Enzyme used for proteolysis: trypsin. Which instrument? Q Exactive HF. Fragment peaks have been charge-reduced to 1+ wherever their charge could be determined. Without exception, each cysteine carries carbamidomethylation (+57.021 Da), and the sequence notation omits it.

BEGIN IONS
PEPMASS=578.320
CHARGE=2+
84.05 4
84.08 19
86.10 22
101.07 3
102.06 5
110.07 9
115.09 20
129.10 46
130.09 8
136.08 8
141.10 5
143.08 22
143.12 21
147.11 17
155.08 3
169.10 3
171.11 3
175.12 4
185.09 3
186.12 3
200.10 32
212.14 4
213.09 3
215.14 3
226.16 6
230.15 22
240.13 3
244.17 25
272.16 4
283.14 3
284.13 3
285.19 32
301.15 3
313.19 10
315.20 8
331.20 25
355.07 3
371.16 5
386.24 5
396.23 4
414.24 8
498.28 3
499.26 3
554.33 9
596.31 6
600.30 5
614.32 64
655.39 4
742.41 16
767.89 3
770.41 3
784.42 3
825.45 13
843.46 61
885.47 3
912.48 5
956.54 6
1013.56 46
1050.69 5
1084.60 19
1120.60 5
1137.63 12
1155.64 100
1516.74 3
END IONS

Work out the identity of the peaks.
{"y1": 147.11, "y2": 244.17, "y3": 331.20, "y6": 614.32, "y7": 742.41, "y8": 843.46, "y9": 956.54, "y10": 1013.56, "y11": 1084.60, "b2": 143.08, "b3": 200.10, "b4": 313.19, "b5": 414.24, "b9": 825.45, "b10": 912.48, "y1-H2O": 129.10, "y1-NH3": 130.09, "y2-H2O": 226.16, "y5-H2O": 499.26, "y6-H2O": 596.31, "y10-H2O++": 498.28, "b5-H2O": 396.23, "a2": 115.09, "a4": 285.19, "a5": 386.24, "p": 1155.64, "PA-CO internal": 141.10, "GI-CO internal": 143.12, "PA internal": 169.10, "GI internal": 171.11, "SP internal": 185.09, "TK-H2O internal": 212.14, "IT internal": 215.14, "TK internal": 230.15, "GIT internal": 272.16, "PAD internal": 284.13, "PADS internal": 371.16, "imm(K-NH3)": 84.08, "imm(L/I)": 86.10}

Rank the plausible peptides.
AAGITKPADSPK
Conf.: very strong

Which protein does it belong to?
RRM domain-containing protein (BJF96_g4806, A0A2J8C4H8), residues 23 to 34.

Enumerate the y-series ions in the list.
y1, y2, y3, y6, y7, y8, y9, y10 and y11.

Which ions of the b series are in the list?
b2, b3, b4, b5, b9 and b10.

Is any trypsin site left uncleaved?
None were missed.